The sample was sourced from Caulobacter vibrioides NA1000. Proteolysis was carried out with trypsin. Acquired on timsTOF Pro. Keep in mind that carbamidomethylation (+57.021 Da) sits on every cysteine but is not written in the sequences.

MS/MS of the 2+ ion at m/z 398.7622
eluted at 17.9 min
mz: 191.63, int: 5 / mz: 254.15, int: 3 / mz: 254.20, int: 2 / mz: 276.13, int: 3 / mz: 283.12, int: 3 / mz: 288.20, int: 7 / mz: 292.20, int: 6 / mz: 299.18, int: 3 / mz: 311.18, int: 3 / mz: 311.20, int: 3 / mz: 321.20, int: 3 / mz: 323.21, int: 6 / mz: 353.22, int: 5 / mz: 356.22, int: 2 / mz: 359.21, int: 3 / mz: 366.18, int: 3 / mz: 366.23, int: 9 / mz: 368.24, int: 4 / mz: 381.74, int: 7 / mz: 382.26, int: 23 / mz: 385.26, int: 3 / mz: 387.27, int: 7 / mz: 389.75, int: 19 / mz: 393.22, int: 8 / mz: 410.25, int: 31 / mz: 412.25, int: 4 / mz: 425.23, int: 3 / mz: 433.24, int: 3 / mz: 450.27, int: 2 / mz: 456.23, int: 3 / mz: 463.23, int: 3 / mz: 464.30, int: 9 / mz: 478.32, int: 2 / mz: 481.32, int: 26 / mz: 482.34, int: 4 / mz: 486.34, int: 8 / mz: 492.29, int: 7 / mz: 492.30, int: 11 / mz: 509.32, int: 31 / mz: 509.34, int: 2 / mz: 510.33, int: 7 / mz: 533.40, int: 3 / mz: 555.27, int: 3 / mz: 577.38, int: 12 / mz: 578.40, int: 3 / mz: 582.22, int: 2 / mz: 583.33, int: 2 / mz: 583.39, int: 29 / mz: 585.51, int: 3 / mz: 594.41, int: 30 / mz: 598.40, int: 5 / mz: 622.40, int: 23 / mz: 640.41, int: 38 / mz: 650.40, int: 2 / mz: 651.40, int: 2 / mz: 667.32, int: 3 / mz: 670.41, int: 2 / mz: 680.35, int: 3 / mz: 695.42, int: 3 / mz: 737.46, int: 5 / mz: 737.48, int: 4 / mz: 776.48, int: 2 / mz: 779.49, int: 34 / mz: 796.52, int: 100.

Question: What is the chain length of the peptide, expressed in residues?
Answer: Peptide length = 7 residues.

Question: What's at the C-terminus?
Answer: R (arginine).

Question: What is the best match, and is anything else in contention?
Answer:
  RGPVVLR 0.99

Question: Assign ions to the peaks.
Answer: 288.20 is y2; 292.20 is y5^2; 311.18 is b3; 353.22 is internal-GPVV; 382.26 is a4; 387.27 is y3; 393.22 is b4-17; 410.25 is b4; 481.32 is a5; 486.34 is y4; 492.30 is b5-17; 509.32 is b5; 583.39 is y5; 594.41 is a6; 622.40 is b6; 640.41 is y6; 796.52 is parent

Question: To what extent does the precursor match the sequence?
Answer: Referenced to the computed m/z of 398.7612, the error is +2.4 ppm.

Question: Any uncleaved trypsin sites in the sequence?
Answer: 1, C-terminal to R1.

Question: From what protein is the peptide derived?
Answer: PAS-containing EAL phosphodiesterase (CCNA_01140, A0A0H3C782), residues 75 to 81.